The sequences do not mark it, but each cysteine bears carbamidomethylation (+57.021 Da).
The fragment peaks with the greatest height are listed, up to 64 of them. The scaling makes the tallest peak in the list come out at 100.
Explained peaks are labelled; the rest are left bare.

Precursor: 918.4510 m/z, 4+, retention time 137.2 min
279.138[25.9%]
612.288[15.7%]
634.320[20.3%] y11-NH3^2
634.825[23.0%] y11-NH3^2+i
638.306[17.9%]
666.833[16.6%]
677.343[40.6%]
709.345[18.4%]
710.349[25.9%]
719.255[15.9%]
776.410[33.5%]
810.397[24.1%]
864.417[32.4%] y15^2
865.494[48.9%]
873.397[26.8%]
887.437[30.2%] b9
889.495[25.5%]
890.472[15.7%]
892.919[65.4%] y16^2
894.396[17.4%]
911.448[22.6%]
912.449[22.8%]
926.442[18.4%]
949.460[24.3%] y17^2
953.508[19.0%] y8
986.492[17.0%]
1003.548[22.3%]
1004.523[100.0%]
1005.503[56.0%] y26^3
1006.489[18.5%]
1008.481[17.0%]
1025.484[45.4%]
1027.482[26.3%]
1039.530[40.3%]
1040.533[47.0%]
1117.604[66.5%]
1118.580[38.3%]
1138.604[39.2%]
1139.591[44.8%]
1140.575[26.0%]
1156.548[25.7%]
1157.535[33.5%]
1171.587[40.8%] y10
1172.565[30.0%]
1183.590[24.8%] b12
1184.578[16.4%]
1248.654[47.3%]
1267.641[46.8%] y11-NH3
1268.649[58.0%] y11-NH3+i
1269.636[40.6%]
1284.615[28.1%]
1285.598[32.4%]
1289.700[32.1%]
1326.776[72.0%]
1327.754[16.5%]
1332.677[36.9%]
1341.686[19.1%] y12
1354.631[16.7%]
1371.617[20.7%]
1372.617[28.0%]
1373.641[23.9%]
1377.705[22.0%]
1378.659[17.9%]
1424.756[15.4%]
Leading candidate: IAGTNAEVMPAQWEFQIGPCEGISMGDHLWVAR, probability 90%
Modified residues: only the fixed ones | Monoisotopic mass: 3669.7167 Da | Explained intensity: 23% | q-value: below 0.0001 | Protein's organism: Homo sapiens | Order not shown by the fragments: I1-E7, V8-M9, P10-Q12, W13-Q16, P19-E21, G22-I23, S24-M25, G26-R33
Likely interfering peptide: FEALAAHDALVELSGAMNTTACSLMK [z=3] - 638.306 [y5]; 709.345 [y6]; 810.397 [y7]; 911.448 [y8]; 926.442 [b9]; 1025.484 [y9]; 1039.530 [b10]; 1138.604 [b11]; 1371.617 [y13]

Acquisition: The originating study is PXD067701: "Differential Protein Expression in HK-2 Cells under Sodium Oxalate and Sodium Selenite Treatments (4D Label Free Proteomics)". Sample species: Homo sapiens. Sample details: strain: HK-2; material: cells. enzyme=trypsin. Data were collected with HCD fragmentation on Q Exactive.